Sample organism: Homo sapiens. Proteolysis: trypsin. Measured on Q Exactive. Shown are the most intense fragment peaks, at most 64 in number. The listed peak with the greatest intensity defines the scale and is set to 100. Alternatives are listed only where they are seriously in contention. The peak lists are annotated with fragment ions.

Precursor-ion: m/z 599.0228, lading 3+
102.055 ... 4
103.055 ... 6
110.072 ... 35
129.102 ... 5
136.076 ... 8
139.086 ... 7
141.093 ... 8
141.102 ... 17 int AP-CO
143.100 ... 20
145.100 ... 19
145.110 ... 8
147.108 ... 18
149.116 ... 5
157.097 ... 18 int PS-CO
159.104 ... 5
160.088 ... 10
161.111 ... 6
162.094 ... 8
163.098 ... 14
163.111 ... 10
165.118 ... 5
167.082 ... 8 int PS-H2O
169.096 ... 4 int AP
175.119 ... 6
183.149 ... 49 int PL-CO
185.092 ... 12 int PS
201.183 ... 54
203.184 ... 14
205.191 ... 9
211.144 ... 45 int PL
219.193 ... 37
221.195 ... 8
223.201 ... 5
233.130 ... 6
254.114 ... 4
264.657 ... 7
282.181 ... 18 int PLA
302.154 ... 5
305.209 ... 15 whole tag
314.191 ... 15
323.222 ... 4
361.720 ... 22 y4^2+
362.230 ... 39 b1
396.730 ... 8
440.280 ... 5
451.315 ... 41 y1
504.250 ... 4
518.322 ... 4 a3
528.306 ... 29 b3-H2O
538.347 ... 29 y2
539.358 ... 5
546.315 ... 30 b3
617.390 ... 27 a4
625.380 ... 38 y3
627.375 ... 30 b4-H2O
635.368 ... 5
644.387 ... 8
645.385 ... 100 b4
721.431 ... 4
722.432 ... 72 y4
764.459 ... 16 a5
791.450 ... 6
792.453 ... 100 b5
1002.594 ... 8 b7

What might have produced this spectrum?
- (itraq8)-GPSVFPLAPSSK(itraq8) | 99%

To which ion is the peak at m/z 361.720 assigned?
m/z 361.720 is due to y4^2+, that is, the last 4 residues (PSSK), charge 2+.

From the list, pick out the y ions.
y1, y2, y3 and y4.

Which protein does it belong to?
Immunoglobulin gamma-1 heavy chain (P0DOX5), residues 124 to 135; the same sequence is also encoded elsewhere (other genes: 1).